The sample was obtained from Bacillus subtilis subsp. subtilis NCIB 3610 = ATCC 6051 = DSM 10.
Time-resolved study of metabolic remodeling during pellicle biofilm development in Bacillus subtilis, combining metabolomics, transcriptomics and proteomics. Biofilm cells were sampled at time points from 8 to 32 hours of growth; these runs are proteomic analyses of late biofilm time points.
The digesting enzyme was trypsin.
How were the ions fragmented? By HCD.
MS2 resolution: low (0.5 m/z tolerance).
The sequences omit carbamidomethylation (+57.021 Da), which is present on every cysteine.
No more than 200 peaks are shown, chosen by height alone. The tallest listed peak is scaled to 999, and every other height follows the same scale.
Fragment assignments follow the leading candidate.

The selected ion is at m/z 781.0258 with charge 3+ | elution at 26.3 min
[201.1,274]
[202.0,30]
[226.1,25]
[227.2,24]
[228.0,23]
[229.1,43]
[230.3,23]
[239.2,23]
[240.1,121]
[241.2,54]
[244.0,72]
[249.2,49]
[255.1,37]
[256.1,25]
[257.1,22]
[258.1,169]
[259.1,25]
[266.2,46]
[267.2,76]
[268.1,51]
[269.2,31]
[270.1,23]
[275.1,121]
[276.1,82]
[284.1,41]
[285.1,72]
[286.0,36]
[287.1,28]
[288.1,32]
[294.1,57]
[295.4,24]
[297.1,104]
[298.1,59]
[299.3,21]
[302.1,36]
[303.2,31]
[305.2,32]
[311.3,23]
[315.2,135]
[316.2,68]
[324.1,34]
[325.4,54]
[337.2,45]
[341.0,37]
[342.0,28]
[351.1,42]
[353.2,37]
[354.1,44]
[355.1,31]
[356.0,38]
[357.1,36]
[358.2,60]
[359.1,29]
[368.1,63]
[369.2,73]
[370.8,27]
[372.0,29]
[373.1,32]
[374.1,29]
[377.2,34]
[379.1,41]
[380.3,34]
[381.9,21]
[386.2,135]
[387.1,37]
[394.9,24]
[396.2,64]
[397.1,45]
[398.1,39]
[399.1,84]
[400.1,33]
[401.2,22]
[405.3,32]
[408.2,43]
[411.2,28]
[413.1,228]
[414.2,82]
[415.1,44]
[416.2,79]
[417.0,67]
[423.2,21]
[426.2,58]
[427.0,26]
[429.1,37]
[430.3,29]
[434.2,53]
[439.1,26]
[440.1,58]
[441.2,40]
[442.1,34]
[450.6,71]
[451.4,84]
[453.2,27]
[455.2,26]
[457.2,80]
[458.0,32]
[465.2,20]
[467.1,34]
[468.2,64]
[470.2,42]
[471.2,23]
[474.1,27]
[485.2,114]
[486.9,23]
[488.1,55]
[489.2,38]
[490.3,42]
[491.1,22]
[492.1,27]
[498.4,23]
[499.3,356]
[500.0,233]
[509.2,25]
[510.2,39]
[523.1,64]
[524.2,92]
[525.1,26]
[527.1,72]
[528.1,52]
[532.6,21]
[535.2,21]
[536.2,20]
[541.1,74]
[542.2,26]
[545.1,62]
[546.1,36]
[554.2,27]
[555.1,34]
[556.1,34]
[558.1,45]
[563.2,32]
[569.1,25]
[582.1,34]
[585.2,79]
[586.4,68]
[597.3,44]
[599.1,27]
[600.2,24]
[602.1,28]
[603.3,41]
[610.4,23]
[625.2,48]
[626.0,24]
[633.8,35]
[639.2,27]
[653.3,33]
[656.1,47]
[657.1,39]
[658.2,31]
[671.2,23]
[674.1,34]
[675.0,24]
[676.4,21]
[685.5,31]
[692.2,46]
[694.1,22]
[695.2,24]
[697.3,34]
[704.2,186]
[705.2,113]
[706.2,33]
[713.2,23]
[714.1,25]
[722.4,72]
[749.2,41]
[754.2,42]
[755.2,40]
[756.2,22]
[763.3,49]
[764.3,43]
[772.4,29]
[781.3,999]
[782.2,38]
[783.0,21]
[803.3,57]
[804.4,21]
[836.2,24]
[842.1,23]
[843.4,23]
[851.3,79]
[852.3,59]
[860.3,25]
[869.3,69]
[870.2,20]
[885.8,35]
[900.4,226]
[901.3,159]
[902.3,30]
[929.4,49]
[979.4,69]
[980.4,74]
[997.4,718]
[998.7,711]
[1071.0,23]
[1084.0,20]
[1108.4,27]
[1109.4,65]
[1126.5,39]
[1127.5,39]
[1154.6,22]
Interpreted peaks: 276.1 y2 +EK, 413.1 y3 +H, 541.1 y4 +Q, 704.2 y5 +Y, 900.4 y7 +PV, 997.4 y8 +P, 499.3 y8++, 201.1 b2 +AE, 258.1 b3 +G, 386.2 b4 +Q, 485.2 b5 +V, 396.2 y3-NH3, 524.2 y4-NH3, 240.1 b3-H2O, 368.1 b4-H2O, 457.2 a5 or y11+++, 387.1 b4 13C, 414.2 y3 13C, 525.1 y4-NH3 13C, 542.2 y4 13C, 901.3 y7 13C
Top candidate: AEGQVSVEGDDQEPPVYQHEK
Probability correct: 99%
Modified residues: none | Calculated mass: 2340.0506 Da | Precursor error: +2.1 ppm | Share of listed intensity explained: 27% | Observed mass: 2340.056 Da